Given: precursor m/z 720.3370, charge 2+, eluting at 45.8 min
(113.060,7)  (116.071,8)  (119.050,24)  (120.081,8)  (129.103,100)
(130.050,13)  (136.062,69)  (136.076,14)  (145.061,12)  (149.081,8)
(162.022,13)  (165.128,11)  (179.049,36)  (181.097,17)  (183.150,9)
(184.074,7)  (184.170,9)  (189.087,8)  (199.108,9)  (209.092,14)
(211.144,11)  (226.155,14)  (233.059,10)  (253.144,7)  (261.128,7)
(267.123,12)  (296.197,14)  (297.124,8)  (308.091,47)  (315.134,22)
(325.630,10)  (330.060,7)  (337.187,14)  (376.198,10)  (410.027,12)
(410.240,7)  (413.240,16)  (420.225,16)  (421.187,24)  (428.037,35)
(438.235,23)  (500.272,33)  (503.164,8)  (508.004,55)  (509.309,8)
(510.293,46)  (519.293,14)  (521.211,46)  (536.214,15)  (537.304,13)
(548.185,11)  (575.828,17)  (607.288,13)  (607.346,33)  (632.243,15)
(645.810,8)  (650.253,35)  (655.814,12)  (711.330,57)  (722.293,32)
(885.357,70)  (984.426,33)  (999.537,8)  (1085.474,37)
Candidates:
#1 EPKTVYWDRDM, 0.99
Elemental formula: C64H94N16O20S
Calculated mass: 1438.6551 Da
Explained intensity: 29%
Backbone bonds with an ion: 9 of 10
From protein: Beta-2-microglobulin (B2m, P01887)
Residues: 109-119
Assigned peaks: {"421.187": "y3", "536.214": "y4", "722.293": "y5", "885.357": "y6", "984.426": "y7", "1085.474": "y8", "607.288": "y9++", "655.814": "y10++", "645.810": "b10++", "209.092": "b2-H2O", "337.187": "b3-H2O", "438.235": "b4-H2O", "537.304": "b5-H2O", "199.108": "a2", "711.330": "p-H2O++", "136.076": "imm(Y)"}

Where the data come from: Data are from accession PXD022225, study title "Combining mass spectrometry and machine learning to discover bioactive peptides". The sample material stems from Mus musculus. The peptides were measured without protease digestion. Spectra were acquired by HCD fragmentation.